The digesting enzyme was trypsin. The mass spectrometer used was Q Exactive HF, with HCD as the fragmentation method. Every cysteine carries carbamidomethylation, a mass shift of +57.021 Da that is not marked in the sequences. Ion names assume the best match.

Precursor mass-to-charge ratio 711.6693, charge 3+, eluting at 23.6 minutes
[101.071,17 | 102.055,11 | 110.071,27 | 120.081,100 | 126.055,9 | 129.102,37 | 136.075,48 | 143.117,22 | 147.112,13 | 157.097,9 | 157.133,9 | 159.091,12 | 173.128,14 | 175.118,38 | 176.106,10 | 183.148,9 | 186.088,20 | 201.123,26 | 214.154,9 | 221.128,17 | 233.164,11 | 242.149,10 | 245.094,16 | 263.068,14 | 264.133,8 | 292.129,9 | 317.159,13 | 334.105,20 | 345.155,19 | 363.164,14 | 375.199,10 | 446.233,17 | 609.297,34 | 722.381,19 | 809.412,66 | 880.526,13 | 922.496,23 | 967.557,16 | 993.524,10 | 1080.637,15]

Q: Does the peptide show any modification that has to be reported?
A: Yes, report oxidation on M5 and oxidation on M10.

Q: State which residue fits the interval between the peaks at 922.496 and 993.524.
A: Measured gap 71.028 versus residue mass 71.037: a match to alanine (A).

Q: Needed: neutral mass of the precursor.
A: 2131.986 Da, obtained as 3 × (m/z − 1.00728).

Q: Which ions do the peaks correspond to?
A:
809.412  y7
136.075  Imm-Y
175.118  y1
609.297  y5
201.123  int SI
922.496  y8
334.105  int ADM(+15.99)
722.381  y6
345.155  b3-18
446.233  y4
101.071  a1
245.094  int PM(+15.99)
173.128  int SI-28
263.068  int DM(+15.99)
363.164  b3
102.055  Imm-E
993.524  y9
375.199  y3
292.129  b2
264.133  a2

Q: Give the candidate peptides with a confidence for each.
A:
- QYAPM(+15.99)SIADM(+15.99)ALSLYAAER | 99%

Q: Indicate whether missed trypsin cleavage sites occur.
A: No.